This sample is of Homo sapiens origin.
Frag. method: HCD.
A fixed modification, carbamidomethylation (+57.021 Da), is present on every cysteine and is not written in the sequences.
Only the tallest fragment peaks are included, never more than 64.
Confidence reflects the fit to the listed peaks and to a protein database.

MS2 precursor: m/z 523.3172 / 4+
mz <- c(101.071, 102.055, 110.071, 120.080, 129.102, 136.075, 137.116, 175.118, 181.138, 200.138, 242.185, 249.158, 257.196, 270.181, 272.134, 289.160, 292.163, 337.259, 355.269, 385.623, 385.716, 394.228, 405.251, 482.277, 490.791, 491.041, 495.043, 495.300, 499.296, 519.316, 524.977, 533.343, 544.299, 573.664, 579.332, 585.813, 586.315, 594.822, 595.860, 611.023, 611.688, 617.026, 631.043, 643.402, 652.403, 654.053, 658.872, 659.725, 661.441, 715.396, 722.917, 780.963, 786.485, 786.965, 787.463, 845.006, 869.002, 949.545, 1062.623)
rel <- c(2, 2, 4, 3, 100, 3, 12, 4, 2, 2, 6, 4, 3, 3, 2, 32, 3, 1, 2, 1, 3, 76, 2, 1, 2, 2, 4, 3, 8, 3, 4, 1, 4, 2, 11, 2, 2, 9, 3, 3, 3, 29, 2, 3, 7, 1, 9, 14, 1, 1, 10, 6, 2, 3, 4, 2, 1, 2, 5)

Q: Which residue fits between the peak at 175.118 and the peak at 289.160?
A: The separation is 114.042, consistent with asparagine (N) at residue mass 114.043.

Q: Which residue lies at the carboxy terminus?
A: Arginine, i.e. R.

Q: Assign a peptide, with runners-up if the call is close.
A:
- IKLYKKKTGKDVRKDNR (high, 99%)

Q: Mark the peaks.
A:
- Y immonium, 136.075
- y1, 175.118
- b2, 242.185
- int(KK), 257.196
- y2-NH3, 272.134
- y2, 289.160
- int(YK), 292.163
- b3-H2O, 337.259
- b3, 355.269
- y6-NH3++, 385.716
- y6++, 394.228
- y12+++, 482.277
- y16++++, 495.043
- int(KDVR), 499.296
- y13+++, 524.977
- int(KLYK), 533.343
- y9++, 544.299
- y14+++, 579.332
- y10-H2O++, 585.813
- y10-NH3++, 586.315
- y10++, 594.822
- y15+++, 617.026
- b11-H2O++, 643.402
- b11++, 652.403
- y11++, 658.872
- y16+++, 659.725
- y12++, 722.917
- y13++, 786.965
- y13++ isotope, 787.463